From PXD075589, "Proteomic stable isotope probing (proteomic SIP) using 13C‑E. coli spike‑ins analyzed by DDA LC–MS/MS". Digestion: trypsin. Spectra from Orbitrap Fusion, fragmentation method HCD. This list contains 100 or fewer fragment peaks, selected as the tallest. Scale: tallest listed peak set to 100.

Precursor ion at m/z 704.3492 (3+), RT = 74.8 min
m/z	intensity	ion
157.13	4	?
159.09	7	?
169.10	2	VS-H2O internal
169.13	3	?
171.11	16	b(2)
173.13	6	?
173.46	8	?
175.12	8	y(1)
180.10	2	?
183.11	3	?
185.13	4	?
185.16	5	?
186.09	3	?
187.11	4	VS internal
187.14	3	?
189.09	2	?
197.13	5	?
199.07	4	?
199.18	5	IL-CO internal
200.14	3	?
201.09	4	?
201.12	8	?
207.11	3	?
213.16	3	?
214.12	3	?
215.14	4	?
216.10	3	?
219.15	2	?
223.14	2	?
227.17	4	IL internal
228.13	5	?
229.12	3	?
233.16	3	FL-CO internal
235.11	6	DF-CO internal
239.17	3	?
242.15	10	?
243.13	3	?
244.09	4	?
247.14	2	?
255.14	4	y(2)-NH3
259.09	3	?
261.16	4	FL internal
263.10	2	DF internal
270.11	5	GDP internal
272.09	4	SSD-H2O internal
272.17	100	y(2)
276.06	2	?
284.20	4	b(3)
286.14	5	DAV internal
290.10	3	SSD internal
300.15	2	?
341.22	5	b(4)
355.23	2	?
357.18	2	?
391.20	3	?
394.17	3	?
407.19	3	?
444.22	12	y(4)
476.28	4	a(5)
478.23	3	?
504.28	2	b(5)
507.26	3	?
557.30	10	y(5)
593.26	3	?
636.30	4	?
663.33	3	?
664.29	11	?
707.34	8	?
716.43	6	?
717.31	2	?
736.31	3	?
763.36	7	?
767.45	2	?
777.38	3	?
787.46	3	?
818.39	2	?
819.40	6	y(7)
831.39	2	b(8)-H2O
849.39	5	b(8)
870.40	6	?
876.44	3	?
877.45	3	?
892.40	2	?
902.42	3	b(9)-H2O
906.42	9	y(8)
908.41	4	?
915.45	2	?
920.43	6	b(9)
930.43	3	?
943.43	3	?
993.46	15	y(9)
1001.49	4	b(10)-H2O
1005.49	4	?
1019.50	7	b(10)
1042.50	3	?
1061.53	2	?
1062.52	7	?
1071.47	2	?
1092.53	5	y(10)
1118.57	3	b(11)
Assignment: GILGYTEDAVVSSDFLGDPR
Assignment confidence: 0.99
Modified residues: none | Calculated mass: 2110.0219 Da | Error: +1.8 ppm | Matched intensity: 53% | Measured neutral mass: 2110.026 Da | Residues whose order the peaks leave open: G1-I2, T6-D8, D14-F15, G17-D18